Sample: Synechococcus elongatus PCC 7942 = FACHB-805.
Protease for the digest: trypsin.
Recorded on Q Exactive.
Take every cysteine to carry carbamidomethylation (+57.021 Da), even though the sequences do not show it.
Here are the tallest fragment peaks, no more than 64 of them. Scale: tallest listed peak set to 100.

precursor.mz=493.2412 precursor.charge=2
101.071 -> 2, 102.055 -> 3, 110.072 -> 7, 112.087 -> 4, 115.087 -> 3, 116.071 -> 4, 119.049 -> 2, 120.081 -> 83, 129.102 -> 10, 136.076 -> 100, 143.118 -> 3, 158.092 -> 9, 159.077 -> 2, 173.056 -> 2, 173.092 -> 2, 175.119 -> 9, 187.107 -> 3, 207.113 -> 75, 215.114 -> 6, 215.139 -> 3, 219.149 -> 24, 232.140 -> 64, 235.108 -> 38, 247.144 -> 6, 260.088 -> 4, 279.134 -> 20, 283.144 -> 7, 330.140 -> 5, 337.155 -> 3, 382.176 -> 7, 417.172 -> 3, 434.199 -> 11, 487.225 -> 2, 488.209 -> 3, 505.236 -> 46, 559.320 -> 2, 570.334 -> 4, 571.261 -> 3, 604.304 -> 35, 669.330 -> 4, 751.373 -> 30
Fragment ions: 175.119 is y1 +R, 232.140 is y2 +G, 434.199 is y4 +SD, 505.236 is y5 +A, 604.304 is y6 +V, 751.373 is y7 +F, 235.108 is b2 +AY, 382.176 is b3 +F, 158.092 is y1-NH3, 215.114 is y2-NH3, 330.140 is y3-NH3, 417.172 is y4-NH3, 487.225 is y5-H2O, 488.209 is y5-NH3, 207.113 is a2, 159.077 is int AS, 173.056 is int DG, 219.149 is int FV-CO, 247.144 is int FV, 260.088 is int SDG, 112.087 is immonium R-NH3, 120.081 is immonium F, 136.076 is immonium Y
Likeliest peptide: AYFVASDGR, probability 0.99
Modified residues: none
Precursor error: +1.4 ppm
Backbone bonds with an ion: 6 of 8
Peptide ends: one end was not made by the enzyme